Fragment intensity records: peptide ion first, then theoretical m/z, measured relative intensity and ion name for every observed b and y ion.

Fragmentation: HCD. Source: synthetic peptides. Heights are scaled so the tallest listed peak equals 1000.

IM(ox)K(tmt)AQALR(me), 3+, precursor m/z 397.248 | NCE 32
189.13 (280) "y1"
261.13 (90) "b2"
302.22 (80) "y2"
309.70 (230) "b3^2"
373.26 (340) "y3"
465.31 (1000) "y6^2"
501.31 (290) "y4"
538.83 (390) "y7^2"
572.35 (290) "y5"

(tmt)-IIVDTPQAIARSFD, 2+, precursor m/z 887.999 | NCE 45
281.11 (30) "y2"
343.25 (1000) "b1"
456.34 (440) "b2"
524.25 (60) "y4"
555.41 (330) "b3"
595.28 (70) "y5"
670.43 (540) "b4"
708.37 (50) "y6"
771.48 (350) "b5"
779.40 (70) "y7"
996.59 (40) "b7"
1004.52 (140) "y9"
1105.56 (210) "y10"
1220.59 (40) "y11"
1432.74 (30) "y13"

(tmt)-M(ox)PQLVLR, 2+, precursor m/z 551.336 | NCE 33
175.12 (1000) "y1"
288.20 (50) "y2"
363.24 (20) "y6^2"
377.21 (550) "b1"
387.27 (30) "y3"
500.36 (50) "y4"
602.32 (100) "b3"
715.40 (190) "b4"
725.47 (880) "y6"
814.47 (200) "b5"
927.55 (120) "b6"

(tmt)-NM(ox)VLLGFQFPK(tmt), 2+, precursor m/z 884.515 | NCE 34
344.21 (140) "b1"
376.28 (90) "y1"
473.33 (1000) "y2"
491.25 (100) "b2"
590.32 (120) "b3"
620.40 (220) "y3"
639.39 (200) "y9^2"
703.40 (150) "b4"
748.46 (100) "y4"
816.49 (140) "b5"
873.51 (60) "b6"
895.52 (60) "y5"
952.55 (220) "y6"
1020.57 (40) "b7"
1065.63 (90) "y7"
1148.63 (50) "b8"
1178.71 (70) "y8"
1277.78 (20) "y9"
1295.70 (40) "b9"

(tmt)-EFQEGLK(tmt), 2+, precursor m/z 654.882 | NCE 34
359.21 (1000) "b1"
376.28 (780) "y1"
489.36 (150) "y2"
506.28 (350) "b2"
546.38 (980) "y3"
634.34 (410) "b3"
675.42 (530) "y4"
763.38 (620) "b4"
803.48 (350) "y5"
820.40 (370) "b5"
933.49 (400) "b6"
950.55 (860) "y6"

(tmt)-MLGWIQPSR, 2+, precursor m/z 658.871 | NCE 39
175.12 (670) "y1"
244.13 (10) "y4^2"
262.15 (30) "y2"
359.20 (620) "y3"
361.21 (1000) "b1"
474.29 (380) "b2"
487.26 (140) "y4"
531.32 (570) "b3"
600.35 (170) "y5"
717.40 (950) "b4"
786.43 (120) "y6"
830.48 (500) "b5"
843.45 (440) "y7"
956.53 (420) "y8"
958.54 (380) "b6"
1142.62 (120) "b8"

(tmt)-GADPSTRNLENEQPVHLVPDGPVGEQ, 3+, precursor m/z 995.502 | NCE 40
147.08 (110) "y1"
287.19 (40) "b1"
333.14 (30) "y3"
358.23 (60) "b2"
432.21 (10) "y4"
457.75 (20) "b7^2"
473.26 (1000) "b3"
514.77 (20) "b8^2"
529.26 (80) "y5"
571.31 (40) "b9^2"
586.28 (90) "y6"
635.83 (110) "b10^2"
657.34 (30) "b5"
692.85 (120) "b11^2"
757.38 (330) "b12^2"
758.39 (30) "b6"
798.36 (190) "y8"
821.41 (890) "b13^2"
869.93 (370) "b14^2"
897.43 (60) "y9"
919.47 (640) "b15^2"
978.99 (20) "y18^2"
988.00 (240) "b16^2"
1036.01 (10) "y19^2"
1044.54 (40) "b17^2"
1094.07 (10) "b18^2"
1270.66 (20) "b10"
1513.74 (30) "b12"
1641.80 (40) "b13"
1837.92 (20) "b15"

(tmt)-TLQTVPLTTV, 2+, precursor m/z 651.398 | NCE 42
118.09 (40) "y1"
219.13 (200) "y2"
320.18 (40) "y3"
331.22 (180) "b1"
444.30 (270) "b2"
530.32 (40) "y5"
572.36 (540) "b3"
629.39 (190) "y6"
673.41 (1000) "b4"
772.48 (470) "b5"
869.53 (30) "b6"
982.61 (40) "b7"

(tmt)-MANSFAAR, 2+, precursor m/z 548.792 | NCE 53
175.12 (1000) "y1"
246.16 (90) "y2"
317.19 (70) "y3"
361.21 (580) "b1"
432.25 (500) "b2"
464.26 (40) "y4"
546.29 (670) "b3"
551.29 (40) "y5"
633.32 (280) "b4"
665.34 (10) "y6"
736.37 (30) "y7"
780.39 (20) "b5"